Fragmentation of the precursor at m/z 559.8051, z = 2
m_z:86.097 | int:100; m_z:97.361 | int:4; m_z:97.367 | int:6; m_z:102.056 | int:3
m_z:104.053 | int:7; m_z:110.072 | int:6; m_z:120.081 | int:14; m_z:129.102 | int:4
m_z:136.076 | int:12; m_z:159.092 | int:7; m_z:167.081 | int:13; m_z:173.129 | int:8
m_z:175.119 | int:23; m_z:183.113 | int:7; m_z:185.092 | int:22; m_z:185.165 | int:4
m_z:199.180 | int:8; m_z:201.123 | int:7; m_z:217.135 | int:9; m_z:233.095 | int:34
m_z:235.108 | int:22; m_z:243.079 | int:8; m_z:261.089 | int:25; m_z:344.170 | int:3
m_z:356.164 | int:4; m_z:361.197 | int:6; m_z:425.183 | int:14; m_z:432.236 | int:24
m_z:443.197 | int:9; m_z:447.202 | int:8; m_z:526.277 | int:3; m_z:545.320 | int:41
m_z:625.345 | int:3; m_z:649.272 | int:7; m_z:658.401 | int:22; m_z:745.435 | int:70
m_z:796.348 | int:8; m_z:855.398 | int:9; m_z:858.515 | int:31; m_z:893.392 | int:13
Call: EMISIIAWR (high, 99%)
PTMs: none
Mass error: +0.2 ppm
Share of listed intensity explained: 70%
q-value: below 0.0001
Species: Paracoccus denitrificans
Stretches of unproven order: E1-M2
Interpreted peaks: 86.097 (L/I immonium) | 102.056 (a1) | 104.053 (M immonium) | 159.092 (W immonium) | 173.129 (internal-IS-CO) | 175.119 (y1) | 183.113 (internal-IS-H2O) | 201.123 (internal-IS) | 233.095 (a2) | 243.079 (b2-H2O) | 261.089 (b2) | 344.170 (y2-NH3) | 356.164 (b3-H2O) | 361.197 (y2) | 432.236 (y3) | 443.197 (b4-H2O) | 545.320 (y4) | 658.401 (y5) | 745.435 (y6) | 858.515 (y7)

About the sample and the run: Sample organism: Paracoccus denitrificans SD1. Experimental condition: material: cells. Cleaved with trypsin. Instrument used: Orbitrap Exploris 480. Fragmentation used: HCD.